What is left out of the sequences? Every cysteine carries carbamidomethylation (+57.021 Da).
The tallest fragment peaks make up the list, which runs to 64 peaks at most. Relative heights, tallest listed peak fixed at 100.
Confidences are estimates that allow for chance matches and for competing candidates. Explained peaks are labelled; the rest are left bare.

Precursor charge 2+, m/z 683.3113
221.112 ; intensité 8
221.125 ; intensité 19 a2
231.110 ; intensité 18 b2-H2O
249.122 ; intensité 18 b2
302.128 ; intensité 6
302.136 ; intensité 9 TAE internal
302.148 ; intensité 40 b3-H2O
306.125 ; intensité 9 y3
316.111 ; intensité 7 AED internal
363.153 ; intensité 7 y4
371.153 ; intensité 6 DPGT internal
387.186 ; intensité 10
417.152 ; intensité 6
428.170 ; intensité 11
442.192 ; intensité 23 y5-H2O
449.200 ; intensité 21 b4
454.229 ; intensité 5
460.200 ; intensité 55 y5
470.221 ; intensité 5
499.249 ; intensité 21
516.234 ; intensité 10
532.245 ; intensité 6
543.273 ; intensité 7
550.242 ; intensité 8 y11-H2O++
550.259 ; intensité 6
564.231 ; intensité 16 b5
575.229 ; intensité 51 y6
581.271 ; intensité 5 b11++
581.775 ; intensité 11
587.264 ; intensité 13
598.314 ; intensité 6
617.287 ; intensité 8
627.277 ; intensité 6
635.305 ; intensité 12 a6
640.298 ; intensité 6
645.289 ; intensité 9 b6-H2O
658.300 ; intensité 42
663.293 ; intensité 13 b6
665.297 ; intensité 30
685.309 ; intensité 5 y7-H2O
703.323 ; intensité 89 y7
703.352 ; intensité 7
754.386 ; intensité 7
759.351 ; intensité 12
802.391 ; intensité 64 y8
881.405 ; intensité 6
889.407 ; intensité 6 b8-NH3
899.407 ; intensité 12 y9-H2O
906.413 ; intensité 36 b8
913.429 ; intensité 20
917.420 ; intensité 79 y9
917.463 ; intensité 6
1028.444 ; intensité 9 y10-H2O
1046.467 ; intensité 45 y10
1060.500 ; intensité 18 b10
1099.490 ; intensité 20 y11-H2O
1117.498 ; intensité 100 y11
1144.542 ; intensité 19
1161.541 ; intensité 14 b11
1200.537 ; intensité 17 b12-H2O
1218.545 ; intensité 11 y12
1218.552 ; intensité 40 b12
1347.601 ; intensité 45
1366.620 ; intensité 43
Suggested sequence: FTAEDVKDPGTGE [0.99]
Formula: C58H88N14O24; Bond coverage: 12 of 12; From protein: DNA-directed RNA polymerase subunit beta' (rpoC, Q9AAU1); Residues: 839-851; Organism: Caulobacter vibrioides; Measured neutral mass: 1364.608 Da; Peptide ends: one end was not made by the enzyme; Residues whose order the peaks leave open: none

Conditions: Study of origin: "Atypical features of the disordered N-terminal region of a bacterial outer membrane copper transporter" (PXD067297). Organism(s): Caulobacter vibrioides NA1000. Proteins were cut into peptides with trypsin. Source instrument: timsTOF Pro.